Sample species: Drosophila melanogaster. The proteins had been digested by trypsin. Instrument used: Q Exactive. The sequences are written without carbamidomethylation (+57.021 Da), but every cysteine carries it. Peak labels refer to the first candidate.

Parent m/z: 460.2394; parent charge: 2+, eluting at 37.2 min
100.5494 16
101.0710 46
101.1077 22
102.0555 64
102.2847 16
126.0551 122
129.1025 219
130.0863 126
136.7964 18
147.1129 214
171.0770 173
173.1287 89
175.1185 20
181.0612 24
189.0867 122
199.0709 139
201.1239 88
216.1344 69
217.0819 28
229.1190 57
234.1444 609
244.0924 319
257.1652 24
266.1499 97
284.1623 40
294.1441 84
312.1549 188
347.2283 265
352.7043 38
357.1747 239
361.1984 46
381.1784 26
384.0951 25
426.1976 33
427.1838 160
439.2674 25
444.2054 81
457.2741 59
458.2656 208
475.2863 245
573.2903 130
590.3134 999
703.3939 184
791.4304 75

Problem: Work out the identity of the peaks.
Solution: y1 +K at 147.1129, y2 +S at 234.1444, y3 +I at 347.2283, y4 +Q at 475.2863, y5 +D at 590.3134, y6 +I at 703.3939, b2 +ES at 217.0819, y1-18 at 129.1025, y1-17 at 130.0863, y2-18 at 216.1344, y4-18 at 457.2741, y5-17 at 573.2903, b2-18 at 199.0709, b3-18 at 312.1549, b4-18 at 427.1838, a1 at 102.0555, a2 at 189.0867, internal SI-28 at 173.1287, internal SI at 201.1239, internal ID at 229.1190, internal DQ at 244.0924, internal IDQ at 357.1747, internal SIDQ at 444.2054, immonium Q at 101.0710, immonium K at 101.1077

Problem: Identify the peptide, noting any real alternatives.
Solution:
  ESIDQISK (prob. 99%)

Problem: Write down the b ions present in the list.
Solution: b2.

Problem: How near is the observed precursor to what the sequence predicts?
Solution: The computed m/z is 460.2402; the error is therefore -1.7 ppm.

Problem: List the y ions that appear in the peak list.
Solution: y1, y2, y3, y4, y5 and y6.